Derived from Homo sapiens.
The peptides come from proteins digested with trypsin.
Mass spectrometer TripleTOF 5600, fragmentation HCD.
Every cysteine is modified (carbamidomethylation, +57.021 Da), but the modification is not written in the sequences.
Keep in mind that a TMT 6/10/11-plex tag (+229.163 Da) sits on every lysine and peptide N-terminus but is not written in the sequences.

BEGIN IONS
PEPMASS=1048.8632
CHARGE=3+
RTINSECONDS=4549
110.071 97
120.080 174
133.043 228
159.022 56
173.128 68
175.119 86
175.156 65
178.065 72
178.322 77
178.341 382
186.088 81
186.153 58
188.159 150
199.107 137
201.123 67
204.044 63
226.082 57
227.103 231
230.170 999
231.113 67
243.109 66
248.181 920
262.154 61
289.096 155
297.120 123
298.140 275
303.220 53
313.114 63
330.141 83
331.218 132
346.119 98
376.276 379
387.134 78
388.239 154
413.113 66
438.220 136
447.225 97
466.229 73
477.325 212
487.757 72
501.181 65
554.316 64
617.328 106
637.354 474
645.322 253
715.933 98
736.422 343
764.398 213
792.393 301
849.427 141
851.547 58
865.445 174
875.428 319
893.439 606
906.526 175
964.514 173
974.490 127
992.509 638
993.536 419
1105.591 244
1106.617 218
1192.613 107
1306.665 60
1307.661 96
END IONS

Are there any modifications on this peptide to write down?
No, there is none to report.

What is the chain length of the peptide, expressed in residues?
Residue count: 24.

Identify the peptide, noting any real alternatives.
TGPCFTVISNQMCQGQLSGIVCTK
Probability correct: 99%
Could also be: none

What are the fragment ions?
immonium F 120.080 | immonium C(cam) 133.043 | whole tag 230.170 | a1+ 303.220 | int. SNQ 330.141 | b1+ 331.218 | int. CQG 346.119 | y1+ 376.276 | b2+ 388.239 | y2+ 477.325 | a4+ 617.328 | y3+ 637.354 | b4+ 645.322 | y4+ 736.422 | a5+ 764.398 | b5+ 792.393 | a6+ 865.445 | b6-H2O+ 875.428 | b6+ 893.439 | y6+ 906.526 | a7+ 964.514 | b7-H2O+ 974.490 | b7+ 992.509 | b8+ 1105.591 | b9+ 1192.613 | b10+ 1306.665 | b10+ isotope 1307.661

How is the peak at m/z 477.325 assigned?
The m/z 477.325 peak is y2+, meaning the last 2 residues (TK), charge 1+.

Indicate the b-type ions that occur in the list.
b1, b2, b4, b5, b6, b7, b8, b9 and b10.

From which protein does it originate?
Fibrillin-1 (FBN1, P35555), residues 183 to 206.

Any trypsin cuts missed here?
No, none.